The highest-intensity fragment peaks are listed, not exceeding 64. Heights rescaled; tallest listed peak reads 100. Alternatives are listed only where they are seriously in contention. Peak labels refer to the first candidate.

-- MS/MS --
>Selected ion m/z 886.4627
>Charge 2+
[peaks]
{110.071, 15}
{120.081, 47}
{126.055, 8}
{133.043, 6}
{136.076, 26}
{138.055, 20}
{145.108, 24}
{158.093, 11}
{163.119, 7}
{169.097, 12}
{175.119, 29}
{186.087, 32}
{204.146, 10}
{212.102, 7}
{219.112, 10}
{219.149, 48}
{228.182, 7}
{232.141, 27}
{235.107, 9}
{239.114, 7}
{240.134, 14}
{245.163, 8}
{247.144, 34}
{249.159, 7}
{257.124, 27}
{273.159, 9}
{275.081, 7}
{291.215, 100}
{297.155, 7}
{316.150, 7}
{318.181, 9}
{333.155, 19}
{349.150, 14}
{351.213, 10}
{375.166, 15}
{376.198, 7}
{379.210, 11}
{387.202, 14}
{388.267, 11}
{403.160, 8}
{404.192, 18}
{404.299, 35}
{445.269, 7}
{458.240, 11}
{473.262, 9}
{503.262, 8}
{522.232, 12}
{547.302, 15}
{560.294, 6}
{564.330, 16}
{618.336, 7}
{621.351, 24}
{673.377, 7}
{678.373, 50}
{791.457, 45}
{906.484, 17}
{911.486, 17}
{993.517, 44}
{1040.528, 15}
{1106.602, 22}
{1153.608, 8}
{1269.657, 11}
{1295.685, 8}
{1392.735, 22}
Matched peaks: {"291.22": "y1", "404.30": "y2", "564.33": "y3", "621.35": "y4", "678.37": "y5", "791.46": "y6", "906.48": "y7", "993.52": "y8", "1106.60": "y9", "1269.66": "y10", "247.14": "b2", "318.18": "b3", "503.26": "b5", "547.30": "y3-NH3", "219.15": "a2", "158.09": "internal AN-CO", "186.09": "internal AN", "219.11": "internal FA", "235.11": "internal AY", "257.12": "internal ANA", "275.08": "internal GGC(+57.02)", "316.15": "internal LSD", "333.16": "internal FAN", "349.15": "internal NAY", "404.19": "internal FANA", "120.08": "imm F", "133.04": "imm C(cam)", "136.08": "imm Y", "145.11": "cleaved tag"}
Match: VFANAYLSDLGGC(+57.02)IK(+144.10) (high)
PTMs: carbamidomethylation on C13 and an iTRAQ 4-plex tag on K15
Chemical formula: C77[13C]3H126N19[15N]O23S
Calculated monoisotopic mass: 1770.9096 Da
Precursor mass error: +0.7 ppm
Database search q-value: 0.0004
From protein: Aldehyde dehydrogenase 1A1 (Aldh1a1, P24549)
Location: 114-128
Species: Mus musculus
Measured neutral mass: 1770.911 Da

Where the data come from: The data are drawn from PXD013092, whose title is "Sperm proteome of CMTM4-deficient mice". The specimen is from Mus musculus. The sample: material: sperm; itraq mix: Cmtm4 knockout and wild type. Digestion protease: trypsin. Recorded on Q Exactive.